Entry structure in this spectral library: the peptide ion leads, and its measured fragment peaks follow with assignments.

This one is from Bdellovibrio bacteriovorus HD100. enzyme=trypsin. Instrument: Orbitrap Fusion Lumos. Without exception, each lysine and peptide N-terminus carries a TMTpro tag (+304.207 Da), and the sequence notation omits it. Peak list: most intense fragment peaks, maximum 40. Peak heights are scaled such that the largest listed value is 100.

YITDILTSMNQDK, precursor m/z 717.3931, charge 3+
> [226.813 29]
> [226.829 47]
> [230.170 6]
> [305.214 7] intact tag
> [376.251 8]
> [387.210 5]
> [388.287 9]
> [390.215 7]
> [404.282 4]
> [451.319 50] y1
> [456.265 8]
> [468.277 14] b1
> [477.075 5]
> [507.286 5]
> [539.313 17]
> [563.329 4]
> [564.402 5]
> [566.347 30] y2
> [581.361 12] b2
> [604.362 7]
> [618.416 5]
> [652.398 14]
> [665.451 6]
> [677.382 8]
> [682.408 4] b3
> [694.405 12] y3
> [734.419 9]
> [745.404 6]
> [766.438 6]
> [791.419 6] y4-NH3
> [797.435 100] b4
> [808.445 18] y4
> [865.453 16]
> [910.518 51] b5
> [996.501 6]
> [1023.605 9] b6
> [1026.517 4] y6
> [1155.960 4]
> [1162.506 4]
> [1770.789 5]
Confidence: 99%

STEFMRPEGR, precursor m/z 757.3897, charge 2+
> [226.810 11]
> [226.826 47]
> [230.170 9]
> [232.140 13] y2
> [305.214 8] intact tag
> [376.251 31]
> [392.245 4] b1
> [452.283 5]
> [453.286 10]
> [458.235 12] y4
> [528.776 7] b6++
> [539.315 36]
> [622.336 8] b3
> [638.381 28]
> [641.824 4] b8++
> [644.281 4]
> [670.335 9] b9++
> [679.340 100]
> [727.375 41]
> [735.378 8]
> [736.385 14]
> [740.361 12]
> [748.384 25] p-H2O++
> [748.877 82] p-NH3++
> [892.443 6] y7
> [1196.537 9]
> [1198.538 8]
> [1199.543 9]
> [1200.546 10]
> [1202.551 9]
> [1282.638 14] b8
> [1295.625 5]
> [1337.621 8]
> [1338.626 9]
> [1340.637 7]
> [1352.634 12]
> [1354.640 8]
> [1355.642 9]
> [1356.659 12]
> [1358.669 15]
Confidence: 98%

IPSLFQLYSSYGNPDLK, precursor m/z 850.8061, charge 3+
> [120.081 34] F immonium
> [136.075 14] Y immonium
> [213.087 9] int PD
> [226.815 47]
> [226.831 20]
> [230.170 6]
> [251.102 6] int YS
> [276.134 22] int FQ
> [305.214 6] intact tag
> [349.232 9]
> [358.237 12]
> [388.746 10] y4++
> [389.218 7] int LFQ
> [390.303 7] a1
> [418.298 67] b1
> [431.771 39]
> [451.320 40] y1
> [495.800 18]
> [552.341 25]
> [564.404 36] y2
> [573.302 10] int PSLFQ
> [584.373 11] b3-H2O
> [602.383 22] b3
> [679.429 15] y3
> [697.459 6] b4-H2O
> [711.923 6]
> [714.464 10]
> [715.467 100] b4
> [760.469 7]
> [776.483 88] y4
> [844.762 8]
> [862.536 35] b5
> [890.524 9] y5
> [947.549 20] y6
> [990.594 40] b6
> [1103.678 16] b7
> [1110.618 7] y7
> [1194.578 8]
> [1196.592 10]
> [1197.612 9]
Confidence: 99%

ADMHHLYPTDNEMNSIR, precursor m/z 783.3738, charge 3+
> [110.071 62] H immonium
> [223.154 5] int HL-CO
> [226.822 66]
> [230.170 5]
> [251.150 8] int HL
> [323.224 6]
> [366.196 4]
> [380.193 14] b4++
> [396.202 9]
> [414.214 5] int HLY
> [418.298 6]
> [426.725 6]
> [434.724 34]
> [448.721 73] b5++
> [451.320 10]
> [491.277 32] b2
> [505.263 36] b6++
> [586.797 8] b7++
> [620.314 9] y5
> [622.317 27] b3
> [731.379 21] a4
> [745.289 6]
> [751.462 9]
> [759.377 100] b4
> [769.459 7]
> [774.412 5]
> [863.401 34] y7
> [896.428 6] b5
> [978.424 5] y8
> [1079.476 6] y9
> [1097.496 4]
> [1159.516 5]
> [1176.530 88] y10
> [1321.581 5] y11-H2O
> [1339.590 47] y11
> [1391.861 4]
> [1404.760 4]
> [1407.887 5]
> [1409.882 17]
> [1452.687 23] y12
Confidence: 99%

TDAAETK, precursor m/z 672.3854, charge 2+
> [226.815 72]
> [226.831 54]
> [230.170 34]
> [304.687 9]
> [305.214 22] intact tag
> [330.694 11]
> [367.369 10]
> [378.268 12] a1
> [406.263 27] b1
> [451.320 40] y1
> [521.289 58] b2
> [552.367 36] y2
> [592.326 19] b3
> [650.373 17]
> [663.372 36]
> [681.410 15] y3
> [745.293 18]
> [745.397 9]
> [748.023 11]
> [752.444 28] y4
> [764.410 19] a5
> [792.408 30] b5
> [823.486 15] y5
> [893.454 27] b6
> [911.469 15]
> [938.521 21] y6
> [1039.564 14]
> [1114.594 19]
> [1169.630 13]
> [1182.633 90]
> [1184.634 60]
> [1185.644 70]
> [1187.644 74]
> [1188.649 100]
> [1236.125 10]
> [1380.073 11]
Confidence: 99%